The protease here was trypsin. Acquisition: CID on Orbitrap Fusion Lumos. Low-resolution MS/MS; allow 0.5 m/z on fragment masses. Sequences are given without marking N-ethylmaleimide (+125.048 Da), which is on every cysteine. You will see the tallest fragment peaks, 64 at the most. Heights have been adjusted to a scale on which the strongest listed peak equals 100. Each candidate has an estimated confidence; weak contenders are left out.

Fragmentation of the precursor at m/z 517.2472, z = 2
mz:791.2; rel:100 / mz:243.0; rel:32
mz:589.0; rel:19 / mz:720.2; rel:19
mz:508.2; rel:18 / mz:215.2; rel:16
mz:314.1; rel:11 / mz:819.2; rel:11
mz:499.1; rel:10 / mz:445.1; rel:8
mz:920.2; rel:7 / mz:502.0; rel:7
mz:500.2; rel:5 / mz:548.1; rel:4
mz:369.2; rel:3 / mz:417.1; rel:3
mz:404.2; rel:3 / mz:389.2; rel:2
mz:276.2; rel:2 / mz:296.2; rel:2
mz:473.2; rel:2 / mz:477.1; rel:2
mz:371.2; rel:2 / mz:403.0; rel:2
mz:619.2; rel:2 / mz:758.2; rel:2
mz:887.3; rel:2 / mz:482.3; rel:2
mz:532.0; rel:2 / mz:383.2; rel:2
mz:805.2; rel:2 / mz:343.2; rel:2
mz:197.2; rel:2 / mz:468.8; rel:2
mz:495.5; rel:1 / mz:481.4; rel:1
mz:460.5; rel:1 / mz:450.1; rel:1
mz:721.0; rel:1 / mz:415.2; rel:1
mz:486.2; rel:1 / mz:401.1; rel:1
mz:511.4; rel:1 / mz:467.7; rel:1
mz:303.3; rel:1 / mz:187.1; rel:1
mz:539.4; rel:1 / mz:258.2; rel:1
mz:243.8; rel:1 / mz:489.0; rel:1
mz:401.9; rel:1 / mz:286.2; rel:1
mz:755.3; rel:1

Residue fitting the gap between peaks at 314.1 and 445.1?
A residue mass of 131.0, that of methionine (M), matches the observed gap of 131.0.

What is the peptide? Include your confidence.
IEAMSPEEK
Confidence in the match: confident, 99%
Alternatives: -

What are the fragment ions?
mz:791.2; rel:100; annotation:y(7) / mz:243.0; rel:32; annotation:b(2)
mz:589.0; rel:19; annotation:y(5) / mz:720.2; rel:19; annotation:y(6)
mz:508.2; rel:18; annotation:precursor-H2O^2 / mz:215.2; rel:16; annotation:a(2)
mz:314.1; rel:11; annotation:b(3) / mz:819.2; rel:11; annotation:?
mz:499.1; rel:10; annotation:? / mz:445.1; rel:8; annotation:b(4)
mz:920.2; rel:7; annotation:y(8) / mz:502.0; rel:7; annotation:y(4)
mz:500.2; rel:5; annotation:? / mz:548.1; rel:4; annotation:?
mz:369.2; rel:3; annotation:? / mz:417.1; rel:3; annotation:a(4)
mz:404.2; rel:3; annotation:? / mz:389.2; rel:2; annotation:?
mz:276.2; rel:2; annotation:y(2) / mz:296.2; rel:2; annotation:?
mz:473.2; rel:2; annotation:? / mz:477.1; rel:2; annotation:?
mz:371.2; rel:2; annotation:? / mz:403.0; rel:2; annotation:?
mz:619.2; rel:2; annotation:? / mz:758.2; rel:2; annotation:?
mz:887.3; rel:2; annotation:? / mz:482.3; rel:2; annotation:?
mz:532.0; rel:2; annotation:? / mz:383.2; rel:2; annotation:?
mz:805.2; rel:2; annotation:? / mz:343.2; rel:2; annotation:?
mz:197.2; rel:2; annotation:? / mz:468.8; rel:2; annotation:?
mz:495.5; rel:1; annotation:? / mz:481.4; rel:1; annotation:?
mz:460.5; rel:1; annotation:? / mz:450.1; rel:1; annotation:?
mz:721.0; rel:1; annotation:y(6) iso1 / mz:415.2; rel:1; annotation:?
mz:486.2; rel:1; annotation:? / mz:401.1; rel:1; annotation:?
mz:511.4; rel:1; annotation:? / mz:467.7; rel:1; annotation:?
mz:303.3; rel:1; annotation:? / mz:187.1; rel:1; annotation:?
mz:539.4; rel:1; annotation:? / mz:258.2; rel:1; annotation:?
mz:243.8; rel:1; annotation:? / mz:489.0; rel:1; annotation:?
mz:401.9; rel:1; annotation:? / mz:286.2; rel:1; annotation:?
mz:755.3; rel:1; annotation:?

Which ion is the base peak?
The m/z 791.2 peak is y(7), meaning the last 7 residues (AMSPEEK), charge 1+.

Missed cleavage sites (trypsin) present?
None were missed.

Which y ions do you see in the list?
y2, y4, y5, y6, y7 and y8.